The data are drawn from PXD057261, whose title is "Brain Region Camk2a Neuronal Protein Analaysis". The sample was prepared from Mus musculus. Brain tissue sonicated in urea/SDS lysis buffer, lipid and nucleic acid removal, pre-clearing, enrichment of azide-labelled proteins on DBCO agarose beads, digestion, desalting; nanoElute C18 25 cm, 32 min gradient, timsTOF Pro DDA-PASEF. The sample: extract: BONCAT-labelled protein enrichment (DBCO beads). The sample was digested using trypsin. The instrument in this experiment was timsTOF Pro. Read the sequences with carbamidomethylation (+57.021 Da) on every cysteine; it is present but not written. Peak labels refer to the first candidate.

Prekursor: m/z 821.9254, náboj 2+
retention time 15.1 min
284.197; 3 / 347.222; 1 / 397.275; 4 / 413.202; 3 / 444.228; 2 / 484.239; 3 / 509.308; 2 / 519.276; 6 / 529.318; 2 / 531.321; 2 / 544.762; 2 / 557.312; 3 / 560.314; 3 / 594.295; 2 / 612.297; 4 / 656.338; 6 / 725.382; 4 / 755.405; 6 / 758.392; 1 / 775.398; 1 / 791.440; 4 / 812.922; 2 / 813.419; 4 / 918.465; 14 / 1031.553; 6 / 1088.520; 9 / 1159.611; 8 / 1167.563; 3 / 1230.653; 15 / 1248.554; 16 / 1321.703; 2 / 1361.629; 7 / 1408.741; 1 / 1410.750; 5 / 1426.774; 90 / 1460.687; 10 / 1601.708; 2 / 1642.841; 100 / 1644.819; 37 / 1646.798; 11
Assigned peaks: y5 at 519.276 | y6 +H at 656.338 | y7 +V at 755.405 | y8 +Y at 918.465 | y9 +I at 1031.553 | y10 +Q at 1159.611 | y11 +A at 1230.653 | y13 +PV at 1426.774 | b4 at 413.202 | b5 +A at 484.239 | b6 +Q at 612.297 | b7 +I at 725.382 | y13-H2O at 1408.741 | b6-H2O at 594.295 | p-H2O++ at 812.922 | p-NH3++ at 813.419 | p at 1642.841 | internal PVAQI at 509.308
Best match: SEPVAQIYVHGDSLK
How sure: 99%
Modified residues: none | Backbone bonds with an ion: 8 of 14 | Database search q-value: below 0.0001 | Protein match: Long-chain-fatty-acid--CoA ligase 6 (Acsl6, Q91WC3) | Taxon: Mus musculus | Observed mass: 1641.836 Da